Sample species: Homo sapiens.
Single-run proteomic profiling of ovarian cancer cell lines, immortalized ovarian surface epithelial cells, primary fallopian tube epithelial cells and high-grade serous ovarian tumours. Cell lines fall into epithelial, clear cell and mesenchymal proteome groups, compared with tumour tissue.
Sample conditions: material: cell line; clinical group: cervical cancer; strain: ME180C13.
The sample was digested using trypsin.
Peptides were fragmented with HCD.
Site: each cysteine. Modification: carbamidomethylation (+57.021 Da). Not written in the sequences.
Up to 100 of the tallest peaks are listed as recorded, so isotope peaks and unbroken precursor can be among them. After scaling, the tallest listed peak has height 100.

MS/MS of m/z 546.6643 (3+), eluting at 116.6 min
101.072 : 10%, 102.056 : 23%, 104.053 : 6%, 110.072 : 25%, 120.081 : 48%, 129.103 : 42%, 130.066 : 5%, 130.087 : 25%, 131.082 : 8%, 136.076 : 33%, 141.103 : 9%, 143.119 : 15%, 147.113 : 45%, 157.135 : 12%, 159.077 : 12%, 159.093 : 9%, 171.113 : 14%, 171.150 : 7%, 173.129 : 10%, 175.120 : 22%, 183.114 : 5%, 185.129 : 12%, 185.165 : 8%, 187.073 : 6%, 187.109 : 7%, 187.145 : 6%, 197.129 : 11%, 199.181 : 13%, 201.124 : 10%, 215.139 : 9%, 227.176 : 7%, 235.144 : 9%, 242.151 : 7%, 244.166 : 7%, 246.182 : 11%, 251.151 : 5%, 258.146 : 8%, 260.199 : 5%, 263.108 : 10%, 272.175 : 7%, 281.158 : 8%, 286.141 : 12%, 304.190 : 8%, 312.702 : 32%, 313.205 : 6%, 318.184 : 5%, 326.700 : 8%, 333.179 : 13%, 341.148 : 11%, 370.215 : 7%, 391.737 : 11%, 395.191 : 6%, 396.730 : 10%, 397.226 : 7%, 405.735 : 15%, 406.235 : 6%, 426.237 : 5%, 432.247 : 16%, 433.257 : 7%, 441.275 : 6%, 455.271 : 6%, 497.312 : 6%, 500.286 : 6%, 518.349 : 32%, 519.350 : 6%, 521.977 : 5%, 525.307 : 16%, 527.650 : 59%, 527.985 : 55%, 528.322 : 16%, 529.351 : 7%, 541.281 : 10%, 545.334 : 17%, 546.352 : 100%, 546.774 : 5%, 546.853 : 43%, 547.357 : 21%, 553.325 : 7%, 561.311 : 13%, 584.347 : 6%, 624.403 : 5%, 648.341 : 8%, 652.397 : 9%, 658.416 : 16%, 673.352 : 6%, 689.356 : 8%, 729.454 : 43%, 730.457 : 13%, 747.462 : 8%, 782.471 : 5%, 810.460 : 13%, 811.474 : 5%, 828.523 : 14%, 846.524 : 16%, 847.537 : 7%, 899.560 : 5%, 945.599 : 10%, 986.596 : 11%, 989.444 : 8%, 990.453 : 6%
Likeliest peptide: KRPNGVSAVALLVGEK (very high, 99%)
Formula: C72H128N22O21; Calculated monoisotopic mass: 1636.9624 Da; Precursor error: +5.3 ppm; Share of listed intensity explained: 28%; Bond coverage: 9 of 15; Protein: Splicing factor C9orf78 (C9orf78, Q9NZ63); Protein positions: 42-57; Neutral mass: 1636.971 Da
Matched peaks: 147.113: y1 | 333.179: y3 | 432.247: y4 | 658.416: y6 | 729.454: y7 | 828.523: y8 | 899.560: y9 | 986.596: y10 | 553.325: b5 | 652.397: b6 | 326.700: b6²⁺ | 370.215: b7²⁺ | 810.460: b8 | 405.735: b8²⁺ | 455.271: b9²⁺ | 129.103: y1-H2O | 130.087: y1-NH3 | 258.146: y2-H2O | 441.275: y9-H2O²⁺ | 318.184: b6-NH3²⁺ | 396.730: b8-H2O²⁺ | 397.226: b8-NH3²⁺ | 782.471: a8 | 242.151: int AVA | 286.141: int VGE | 102.056: imm(E) | 406.235: b8²⁺ iso1 | 730.457: y7 iso1